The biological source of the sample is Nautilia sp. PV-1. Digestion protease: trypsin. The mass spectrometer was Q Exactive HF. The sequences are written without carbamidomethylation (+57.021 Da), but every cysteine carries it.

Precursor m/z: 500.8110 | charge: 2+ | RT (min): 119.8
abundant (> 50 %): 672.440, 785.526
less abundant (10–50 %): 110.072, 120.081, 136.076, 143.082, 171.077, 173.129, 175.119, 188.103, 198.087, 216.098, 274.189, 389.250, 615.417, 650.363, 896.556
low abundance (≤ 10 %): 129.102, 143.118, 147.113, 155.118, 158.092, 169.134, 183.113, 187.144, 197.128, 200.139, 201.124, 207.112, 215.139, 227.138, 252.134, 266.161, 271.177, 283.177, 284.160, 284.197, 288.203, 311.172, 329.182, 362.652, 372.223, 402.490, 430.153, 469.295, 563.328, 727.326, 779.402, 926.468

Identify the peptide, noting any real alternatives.
1. NTLGLITLR	confident, 99%

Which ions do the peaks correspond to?
y1 = 175.119 | y2 = 288.203 | y3 = 389.250 | y5 = 615.417 | y6 = 672.440 | y7 = 785.526 | b2 = 216.098 | b3 = 329.182 | y1-NH3 = 158.092 | y2-NH3 = 271.177 | y3-NH3 = 372.223 | b2-H2O = 198.087 | b3-H2O = 311.172 | a2 = 188.103 | TL-CO internal = 187.144 | TL-H2O internal = 197.128 | TL internal = 215.139 | LGL internal = 284.197

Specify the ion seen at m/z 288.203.
The signal at m/z 288.203 is annotated y2: the last 2 residues (LR), charge 1+.